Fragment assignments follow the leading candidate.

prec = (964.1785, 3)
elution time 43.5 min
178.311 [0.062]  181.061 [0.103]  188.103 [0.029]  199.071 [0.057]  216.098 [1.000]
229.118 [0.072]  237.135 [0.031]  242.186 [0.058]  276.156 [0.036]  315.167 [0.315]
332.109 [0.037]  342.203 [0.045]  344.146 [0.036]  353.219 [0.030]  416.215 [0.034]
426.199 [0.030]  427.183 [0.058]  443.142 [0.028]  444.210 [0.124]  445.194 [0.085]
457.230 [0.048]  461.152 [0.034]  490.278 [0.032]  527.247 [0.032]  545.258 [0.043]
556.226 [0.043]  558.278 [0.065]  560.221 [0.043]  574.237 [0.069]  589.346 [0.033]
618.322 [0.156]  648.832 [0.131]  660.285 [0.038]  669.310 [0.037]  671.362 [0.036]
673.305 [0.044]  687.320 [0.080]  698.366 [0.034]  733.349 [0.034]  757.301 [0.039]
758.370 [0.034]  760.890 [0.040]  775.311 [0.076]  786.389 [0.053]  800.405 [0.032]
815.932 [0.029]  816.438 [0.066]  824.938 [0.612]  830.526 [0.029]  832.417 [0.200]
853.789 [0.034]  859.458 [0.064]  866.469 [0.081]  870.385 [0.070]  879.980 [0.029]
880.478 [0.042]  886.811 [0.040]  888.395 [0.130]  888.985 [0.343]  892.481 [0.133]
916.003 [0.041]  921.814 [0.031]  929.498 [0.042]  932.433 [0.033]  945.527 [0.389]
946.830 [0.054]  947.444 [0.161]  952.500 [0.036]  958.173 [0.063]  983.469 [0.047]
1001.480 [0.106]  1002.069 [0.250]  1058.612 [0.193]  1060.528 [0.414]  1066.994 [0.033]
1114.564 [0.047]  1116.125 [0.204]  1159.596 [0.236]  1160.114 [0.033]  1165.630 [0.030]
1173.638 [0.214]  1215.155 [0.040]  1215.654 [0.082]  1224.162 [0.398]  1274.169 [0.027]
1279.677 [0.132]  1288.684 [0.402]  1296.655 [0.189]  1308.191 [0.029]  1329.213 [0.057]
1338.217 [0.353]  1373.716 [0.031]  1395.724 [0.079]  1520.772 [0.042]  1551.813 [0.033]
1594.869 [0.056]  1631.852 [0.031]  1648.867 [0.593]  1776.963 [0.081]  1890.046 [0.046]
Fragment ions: y2 +EK (276.156), y5 +RGE (618.322), y6 +D (733.349), y7 +V (832.417), y8 +D (947.444), y9 +I (1060.528), y10 +V (1159.596), y11 +H (1296.655), y11²⁺ (648.832), y12 +V (1395.724), y12²⁺ (698.366), y14 +GV (1551.813), y15 +P (1648.867), y15²⁺ (824.938), y16 +K (1776.963), y16²⁺ (888.985), y17 +L (1890.046), y17²⁺ (945.527), y18²⁺ +I (1002.069), y19²⁺ +L (1058.612), y20²⁺ +D (1116.125), y21²⁺ +D (1173.638), y22²⁺ +T (1224.162), y23²⁺ +E (1288.684), y23³⁺ (859.458), y24²⁺ +V (1338.217), y24³⁺ (892.481), b2 +SQ (216.098), b3 +V (315.167), b4 +E (444.210), b5 +T (545.258), b6 +D (660.285), b7 +D (775.311), b8 +L (888.395), b9 +I (1001.480), b10 +L (1114.564), b15 (1594.869), b16²⁺ +H (866.469), b17²⁺ +V (916.003), b22²⁺ (1215.155), b24²⁺ +GE (1308.191), y4-NH3 (445.194), y15-NH3 (1631.852), y15-H2O²⁺ (815.932), y16-H2O²⁺ (879.980), y16-NH3²⁺ (880.478), y22-NH3²⁺ (1215.654), y23-H2O²⁺ (1279.677), y24-H2O²⁺ (1329.213), b2-NH3 (199.071), b4-H2O (426.199), b4-NH3 (427.183), b5-H2O (527.247), b7-H2O (757.301), b8-H2O (870.385), b9-H2O (983.469), a2 (188.103), a4 (416.215), precursor-H2O³⁺ (958.173), VE internal (229.118), VH internal (237.135), LK internal (242.186), TDD internal (332.109), DLI internal (342.203), DDL internal (344.146), PGVV internal (353.219), DDLI internal (457.230), ETDD internal (461.152), PGVVH internal (490.278), PGVVHV internal (589.346)
Candidates:
1. SQVETDDLILKPGVVHVIDVDRGEEK, probability 0.99
Precursor mass error: +1.8 ppm | Matched intensity: 88% | Backbone bonds with an ion: 21 of 25 | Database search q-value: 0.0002 | From protein: Aquaporin-4 (AQP4, P55087) | Neutral mass: 2889.514 Da | Residues whose order the peaks leave open: S1-Q2, G13-V14, G23-E24, E25-K26

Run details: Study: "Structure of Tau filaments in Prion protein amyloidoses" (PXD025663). Species: Homo sapiens. Digestion of the proteins employed trypsin. Which instrument and fragmentation? Orbitrap Fusion Lumos and HCD.